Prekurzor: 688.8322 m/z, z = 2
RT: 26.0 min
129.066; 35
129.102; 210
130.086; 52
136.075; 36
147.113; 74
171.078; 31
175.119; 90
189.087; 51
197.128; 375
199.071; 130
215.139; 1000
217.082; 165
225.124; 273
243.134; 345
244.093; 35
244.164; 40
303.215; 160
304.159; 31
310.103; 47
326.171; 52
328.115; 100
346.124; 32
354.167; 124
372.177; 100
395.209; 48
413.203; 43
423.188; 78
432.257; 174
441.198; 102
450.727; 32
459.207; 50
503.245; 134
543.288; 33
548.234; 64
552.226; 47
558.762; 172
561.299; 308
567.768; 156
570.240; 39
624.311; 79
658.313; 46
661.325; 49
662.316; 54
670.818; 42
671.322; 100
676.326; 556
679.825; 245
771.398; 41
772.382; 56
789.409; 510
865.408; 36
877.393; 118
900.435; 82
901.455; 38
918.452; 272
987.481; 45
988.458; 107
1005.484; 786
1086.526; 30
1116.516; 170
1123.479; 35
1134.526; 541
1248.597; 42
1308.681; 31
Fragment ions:
147.113  y1 +K
303.215  y2 +R
432.257  y3 +E
561.299  y4 +E
676.326  y5 +D
789.409  y6 +L
395.209  y6^2+
918.452  y7 +E
1005.484  y8 +S
503.245  y8^2+
1134.526  y9 +E
567.768  y9^2+
624.311  y10^2+ +L
243.134  b2 +EL
372.177  b3 +E
459.207  b4 +S
129.102  y1-18
130.086  y1-17
543.288  y4-18
658.313  y5-18
771.398  y6-18
772.382  y6-17
900.435  y7-18
450.727  y7-18^2+
987.481  y8-18
988.458  y8-17
1116.516  y9-18
558.762  y9-18^2+
225.124  b2-18
354.167  b3-18
441.198  b4-18
570.240  b5-18
215.139  a2
679.825  parent-18^2+
189.087  int. ES-28
199.071  int. ES-18
217.082  int. ES
328.115  int. ESE-18
346.124  int. ESE
Top candidate: ELESELDEERK - 99%
Mods: none
Error: +2.3 ppm
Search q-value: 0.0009
Precursor neutral mass: 1375.650 Da
Residues whose order the peaks leave open: none

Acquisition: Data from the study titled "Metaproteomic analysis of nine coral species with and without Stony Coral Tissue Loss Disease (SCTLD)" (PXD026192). Sample conditions: organism: Meandrina meandrites; material: coral nubbin (tissue with skeleton). Proteins were proteolysed with trypsin. Data acquired on Orbitrap Fusion Lumos.